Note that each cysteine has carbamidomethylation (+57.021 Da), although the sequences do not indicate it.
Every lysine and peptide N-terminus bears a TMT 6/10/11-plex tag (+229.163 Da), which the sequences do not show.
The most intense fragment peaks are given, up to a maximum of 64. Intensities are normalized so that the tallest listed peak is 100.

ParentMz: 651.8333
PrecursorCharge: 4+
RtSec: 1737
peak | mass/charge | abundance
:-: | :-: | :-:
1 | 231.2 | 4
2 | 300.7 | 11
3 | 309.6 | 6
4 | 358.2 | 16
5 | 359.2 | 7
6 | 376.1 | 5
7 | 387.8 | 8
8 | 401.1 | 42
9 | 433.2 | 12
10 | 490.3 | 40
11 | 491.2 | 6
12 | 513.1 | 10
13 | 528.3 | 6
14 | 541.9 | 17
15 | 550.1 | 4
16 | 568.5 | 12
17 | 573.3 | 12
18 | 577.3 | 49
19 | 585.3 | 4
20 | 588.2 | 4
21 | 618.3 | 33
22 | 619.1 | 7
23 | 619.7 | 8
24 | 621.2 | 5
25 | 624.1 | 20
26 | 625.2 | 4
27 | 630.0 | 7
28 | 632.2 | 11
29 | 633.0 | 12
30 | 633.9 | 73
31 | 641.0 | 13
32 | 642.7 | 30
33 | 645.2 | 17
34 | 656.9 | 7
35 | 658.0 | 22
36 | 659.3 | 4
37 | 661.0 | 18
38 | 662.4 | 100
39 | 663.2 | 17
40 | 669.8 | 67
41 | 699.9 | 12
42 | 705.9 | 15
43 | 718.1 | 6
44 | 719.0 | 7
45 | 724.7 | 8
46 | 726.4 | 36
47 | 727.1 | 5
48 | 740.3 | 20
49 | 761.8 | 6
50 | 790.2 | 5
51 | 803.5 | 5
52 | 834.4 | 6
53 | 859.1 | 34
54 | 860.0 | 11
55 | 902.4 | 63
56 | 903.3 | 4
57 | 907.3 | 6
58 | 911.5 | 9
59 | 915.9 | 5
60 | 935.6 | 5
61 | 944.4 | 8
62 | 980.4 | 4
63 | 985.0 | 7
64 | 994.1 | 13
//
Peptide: GAP[Oxidation]GPDGNNGAQGPP[Oxidation]GPQGVQGGK, 70%
Peak labels:
376.1 y1
433.2 y2
490.3 y3
618.3 y4
309.6 y4 2+
387.8 y6 2+
902.4 y7
585.3 y10 2+
633.9 y11 2+
662.4 y12 2+
726.4 y13 2+
761.8 y14 2+
358.2 b2
528.3 b4
740.3 b6
911.5 b8
541.9 b10 2+
577.3 b11 2+
669.8 b13 2+
803.5 b16 2+
915.9 b18 2+
944.4 b19 2+
994.1 b20 2+
632.2 b12-H2O 2+
985.0 b20-H2O 2+
491.2 y3 iso1
619.1 y4 iso1
903.3 y7 iso1

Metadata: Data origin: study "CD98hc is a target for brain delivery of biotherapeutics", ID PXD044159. Source organism: Homo sapiens. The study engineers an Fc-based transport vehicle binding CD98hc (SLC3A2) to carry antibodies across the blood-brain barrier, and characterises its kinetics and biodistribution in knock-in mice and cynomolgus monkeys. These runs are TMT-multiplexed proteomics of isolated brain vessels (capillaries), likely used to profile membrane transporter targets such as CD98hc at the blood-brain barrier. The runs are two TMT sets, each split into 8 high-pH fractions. Peptides were produced with trypsin as the protease. Spectra were acquired by CID fragmentation; the instrument was Orbitrap Fusion. The fragment scans are low resolution (about ±0.5 m/z).